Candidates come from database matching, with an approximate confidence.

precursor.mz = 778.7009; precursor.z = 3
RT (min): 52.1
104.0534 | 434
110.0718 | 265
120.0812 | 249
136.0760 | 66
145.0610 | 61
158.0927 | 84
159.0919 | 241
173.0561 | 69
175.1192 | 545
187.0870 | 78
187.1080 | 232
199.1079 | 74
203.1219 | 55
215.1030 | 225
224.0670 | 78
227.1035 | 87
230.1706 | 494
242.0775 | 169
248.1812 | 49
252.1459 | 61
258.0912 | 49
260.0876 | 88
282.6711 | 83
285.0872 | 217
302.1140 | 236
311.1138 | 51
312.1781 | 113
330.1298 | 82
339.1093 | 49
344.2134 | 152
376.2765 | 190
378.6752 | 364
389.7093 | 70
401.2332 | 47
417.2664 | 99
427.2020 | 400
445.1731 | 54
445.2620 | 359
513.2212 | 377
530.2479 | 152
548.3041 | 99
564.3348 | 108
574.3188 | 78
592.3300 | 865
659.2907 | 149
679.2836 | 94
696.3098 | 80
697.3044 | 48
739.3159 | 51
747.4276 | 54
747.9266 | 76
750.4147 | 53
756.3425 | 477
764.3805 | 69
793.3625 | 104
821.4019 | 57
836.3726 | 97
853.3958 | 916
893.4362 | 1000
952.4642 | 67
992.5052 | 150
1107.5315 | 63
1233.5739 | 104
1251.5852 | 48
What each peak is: 104.0534 = imm. M, 110.0718 = imm. H, 120.0812 = imm. F, 145.0610 = int(GS), 158.0927 = y1-NH3+, 159.0919 = imm. W, 173.0561 = int(DG), 175.1192 = y1+, 187.1080 = int(DV-CO), 199.1079 = int(PE-CO), 215.1030 = int(DV), 227.1035 = int(PE), 230.1706 = intact tag, 242.0775 = int(DGS-H2O), 260.0876 = int(DGS), 302.1140 = int(WD), 312.1781 = y2+, 330.1298 = int(DVD), 344.2134 = b1+, 378.6752 = y5++, 417.2664 = a2+, 427.2020 = y6++, 445.1731 = int(PEW[Dioxidation]), 445.2620 = b2+, 513.2212 = y3-NH3+, 530.2479 = y3+, 564.3348 = a3+, 574.3188 = b3-H2O+, 592.3300 = b3+, 659.2907 = y4+, 679.2836 = int(PPEW[Dioxidation]H), 739.3159 = y5-NH3+, 756.3425 = y5+, 836.3726 = y6-NH3+, 853.3958 = y6+, 893.4362 = b5+, 952.4642 = y7+, 992.5052 = b6+, 1107.5315 = b7+, 1233.5739 = b9-H2O+, 1251.5852 = b9+
What it could be: {"[TMT6plex]-NTFWDVDGSMVPPEW[Dioxidation]HR": "90%"}
Modifications: a TMT 6/10/11-plex tag on the N-terminus and dioxidation on W15
Elemental formula: C102[13C]4H149N26[15N]O31S
Calculated monoisotopic mass: 2333.0738 Da
Mass error: +3.0 ppm
Protein match: NADH dehydrogenase [ubiquinone] 1 alpha subcomplex subunit 12 (Ndufa12, Q7TMF3)
Protein positions: 72-88
Order not fixed by the main ion series: W4-D5, G8-S9

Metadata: The biological source of the sample is Mus musculus. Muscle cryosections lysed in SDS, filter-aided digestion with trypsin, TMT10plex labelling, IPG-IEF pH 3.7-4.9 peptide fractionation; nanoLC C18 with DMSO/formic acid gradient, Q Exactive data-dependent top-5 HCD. The sample: strain: C57BL/6 background; material: tibialis anterior muscle; health: mixed: healthy and Duchenne muscular dystrophy models; multiplexed genotypes: wild type, mdx, mdx52 (3 mice each); fraction: IEF fraction 45. The peptides result from digestion with trypsin. Fragment spectra were generated by HCD and measured on Q Exactive.